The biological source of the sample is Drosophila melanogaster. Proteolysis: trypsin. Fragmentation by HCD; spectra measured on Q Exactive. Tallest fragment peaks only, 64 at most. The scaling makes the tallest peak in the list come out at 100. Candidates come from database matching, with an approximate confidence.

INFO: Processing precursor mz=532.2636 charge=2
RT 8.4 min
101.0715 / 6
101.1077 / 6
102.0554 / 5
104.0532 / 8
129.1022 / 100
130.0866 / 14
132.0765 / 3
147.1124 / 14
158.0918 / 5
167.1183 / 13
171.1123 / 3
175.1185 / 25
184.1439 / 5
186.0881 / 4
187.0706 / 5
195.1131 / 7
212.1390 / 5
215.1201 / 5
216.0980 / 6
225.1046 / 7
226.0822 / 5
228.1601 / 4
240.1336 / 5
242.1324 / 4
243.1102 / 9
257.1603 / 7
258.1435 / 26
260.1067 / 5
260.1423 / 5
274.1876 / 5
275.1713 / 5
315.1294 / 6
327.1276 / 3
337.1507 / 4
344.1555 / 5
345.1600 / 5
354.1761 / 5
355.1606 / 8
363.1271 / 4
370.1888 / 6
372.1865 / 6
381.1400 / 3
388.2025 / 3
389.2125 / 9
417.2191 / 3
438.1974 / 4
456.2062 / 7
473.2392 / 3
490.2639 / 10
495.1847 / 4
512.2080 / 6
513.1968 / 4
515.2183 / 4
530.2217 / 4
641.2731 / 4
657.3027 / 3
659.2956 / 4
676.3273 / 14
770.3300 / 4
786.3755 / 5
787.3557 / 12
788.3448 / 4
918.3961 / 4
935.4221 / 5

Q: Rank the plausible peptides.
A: KMQGETNQK
Confidence: 99%

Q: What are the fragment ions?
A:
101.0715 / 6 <imm Q>
101.1077 / 6 <a_1>
102.0554 / 5 <imm E>
104.0532 / 8 <imm M>
129.1022 / 100 <y_1-H2O>
130.0866 / 14 <y_1-NH3>
132.0765 / 3 <?>
147.1124 / 14 <y_1>
158.0918 / 5 <?>
167.1183 / 13 <?>
171.1123 / 3 <?>
175.1185 / 25 <?>
184.1439 / 5 <?>
186.0881 / 4 <?>
187.0706 / 5 <?>
195.1131 / 7 <?>
212.1390 / 5 <?>
215.1201 / 5 <?>
216.0980 / 6 <?>
225.1046 / 7 <?>
226.0822 / 5 <?>
228.1601 / 4 <?>
240.1336 / 5 <?>
242.1324 / 4 <b_2-H2O>
243.1102 / 9 <?>
257.1603 / 7 <y_2-H2O>
258.1435 / 26 <y_2-NH3>
260.1067 / 5 <?>
260.1423 / 5 <b_2>
274.1876 / 5 <?>
275.1713 / 5 <y_2>
315.1294 / 6 <int(QGE)>
327.1276 / 3 <?>
337.1507 / 4 <?>
344.1555 / 5 <int(TNQ)>
345.1600 / 5 <?>
354.1761 / 5 <?>
355.1606 / 8 <?>
363.1271 / 4 <?>
370.1888 / 6 <b_3-H2O>
372.1865 / 6 <y_3-NH3>
381.1400 / 3 <?>
388.2025 / 3 <b_3>
389.2125 / 9 <y_3>
417.2191 / 3 <?>
438.1974 / 4 <?>
456.2062 / 7 <?>
473.2392 / 3 <y_4-NH3>
490.2639 / 10 <y_4>
495.1847 / 4 <?>
512.2080 / 6 <?>
513.1968 / 4 <?>
515.2183 / 4 <?>
530.2217 / 4 <?>
641.2731 / 4 <?>
657.3027 / 3 <b_6-H2O>
659.2956 / 4 <y_6-NH3>
676.3273 / 14 <y_6>
770.3300 / 4 <?>
786.3755 / 5 <y_7-H2O>
787.3557 / 12 <y_7-NH3>
788.3448 / 4 <?>
918.3961 / 4 <y_8-NH3>
935.4221 / 5 <y_8>